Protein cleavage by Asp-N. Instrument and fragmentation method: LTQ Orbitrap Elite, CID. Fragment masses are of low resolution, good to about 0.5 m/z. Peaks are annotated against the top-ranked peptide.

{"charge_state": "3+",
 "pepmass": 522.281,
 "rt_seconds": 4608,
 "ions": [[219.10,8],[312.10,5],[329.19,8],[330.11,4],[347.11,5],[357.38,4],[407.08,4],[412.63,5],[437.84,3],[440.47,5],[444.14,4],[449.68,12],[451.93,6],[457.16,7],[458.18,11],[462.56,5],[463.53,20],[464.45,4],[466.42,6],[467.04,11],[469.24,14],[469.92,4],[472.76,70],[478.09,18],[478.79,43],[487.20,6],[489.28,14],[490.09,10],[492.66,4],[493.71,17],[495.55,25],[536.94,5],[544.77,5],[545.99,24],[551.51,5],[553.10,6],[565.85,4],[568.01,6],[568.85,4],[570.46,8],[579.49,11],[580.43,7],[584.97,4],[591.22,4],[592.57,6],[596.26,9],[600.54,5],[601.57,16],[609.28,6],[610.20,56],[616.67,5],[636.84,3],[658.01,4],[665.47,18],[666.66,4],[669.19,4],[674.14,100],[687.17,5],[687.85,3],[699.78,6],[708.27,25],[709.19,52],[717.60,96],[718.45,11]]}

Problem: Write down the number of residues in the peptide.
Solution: 13 residues long.

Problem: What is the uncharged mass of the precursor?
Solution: 1563.821 Da, which is the difference m/z − 1.00728 multiplied by 3.

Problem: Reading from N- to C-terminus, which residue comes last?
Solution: Leucine or isoleucine, written L/I.

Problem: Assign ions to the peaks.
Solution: y2 at 219.10; y3 at 347.11; y8(2+) at 472.76; b8(2+) at 489.28; b9(2+) at 545.99; b10(2+) at 610.20; b11(2+) at 674.14; b11(3+) at 449.68; b12(2+) at 717.60; b12(3+) at 478.79; b4 or y4-NH3 at 458.18

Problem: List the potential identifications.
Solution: DTKLYERALQQSL (confidence 0.99)

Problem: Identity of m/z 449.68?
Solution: For m/z 449.68, the assignment is b11(3+): the first 11 residues (DTKLYERALQQ), charge 3+.